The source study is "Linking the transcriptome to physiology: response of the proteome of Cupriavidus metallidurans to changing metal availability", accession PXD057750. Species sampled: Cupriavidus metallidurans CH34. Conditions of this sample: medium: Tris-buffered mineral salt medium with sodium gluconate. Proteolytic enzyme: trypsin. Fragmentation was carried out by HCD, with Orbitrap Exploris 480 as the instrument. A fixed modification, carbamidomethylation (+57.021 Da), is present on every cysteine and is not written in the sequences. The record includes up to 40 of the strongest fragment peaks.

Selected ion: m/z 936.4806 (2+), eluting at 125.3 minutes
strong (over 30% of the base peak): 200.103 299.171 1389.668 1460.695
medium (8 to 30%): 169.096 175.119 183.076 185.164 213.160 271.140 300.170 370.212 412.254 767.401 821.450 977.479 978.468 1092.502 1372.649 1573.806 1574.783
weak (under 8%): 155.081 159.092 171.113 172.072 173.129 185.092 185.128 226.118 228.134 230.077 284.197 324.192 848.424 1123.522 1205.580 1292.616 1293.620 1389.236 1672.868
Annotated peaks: 169.096 int AP | 175.119 y1 | 183.076 b2-17 | 185.092 int PS | 185.128 int IA | 185.164 int VI-28 | 200.103 b2 | 213.160 int VI | 228.134 int QV | 284.197 int VIA | 299.171 b3 | 412.254 b4 | 848.424 y6 | 977.479 y7 | 1092.502 y8 | 1205.580 y9 | 1292.616 y10 | 1293.620 y10 iso1 | 1372.649 y11-17 | 1389.668 y11 | 1460.695 y12 | 1573.806 y13 | 1672.868 y14
Match: AQVIAPSIDEFYYLSR
ID confidence: secure, 99%
Species: Cupriavidus metallidurans | Order taken from the database: A1-Q2, F11-S15